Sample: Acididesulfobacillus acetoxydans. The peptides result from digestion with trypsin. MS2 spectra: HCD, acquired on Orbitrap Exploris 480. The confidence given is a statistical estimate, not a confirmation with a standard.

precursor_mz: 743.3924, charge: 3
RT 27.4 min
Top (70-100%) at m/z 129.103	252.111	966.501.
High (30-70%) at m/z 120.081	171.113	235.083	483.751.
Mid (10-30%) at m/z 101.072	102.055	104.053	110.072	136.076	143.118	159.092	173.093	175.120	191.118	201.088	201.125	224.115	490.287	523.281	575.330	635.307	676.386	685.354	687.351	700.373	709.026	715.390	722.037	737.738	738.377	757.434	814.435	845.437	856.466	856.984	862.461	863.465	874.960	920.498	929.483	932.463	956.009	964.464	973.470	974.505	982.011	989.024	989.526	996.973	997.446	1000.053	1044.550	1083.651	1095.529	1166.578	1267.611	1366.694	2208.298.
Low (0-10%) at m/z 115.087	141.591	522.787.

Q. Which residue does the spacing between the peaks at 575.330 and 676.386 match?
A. Here the gap is 101.056, a match for threonine (T) with its residue mass of 101.048.

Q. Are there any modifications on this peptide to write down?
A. No.

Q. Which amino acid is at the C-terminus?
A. Arginine (R).

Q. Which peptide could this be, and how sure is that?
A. NHPLLTWVTAEPAGHNAMLR, probability 99%

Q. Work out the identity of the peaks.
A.
175.120: y1 +R
490.287: y4 +AML
966.501: y9
483.751: y9^2
1095.529: y10 +E
1166.578: y11 +A
1267.611: y12 +T
1366.694: y13 +V
989.024: y18^2
252.111: b2 +NH
575.330: b5 +PLL
676.386: b6 +T
862.461: b7 +W
874.960: y16-H2O^2
235.083: b2-NH3
845.437: b7-NH3
1044.550: b9-H2O
522.787: b9-H2O^2
523.281: b9-NH3^2
224.115: a2
173.093: TA internal
201.088: AE internal
201.125: VT internal
102.055: imm(E)
104.053: imm(M)
110.072: imm(H)
159.092: imm(W)
989.526: y18^2+i

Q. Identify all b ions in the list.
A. b2, b5, b6 and b7.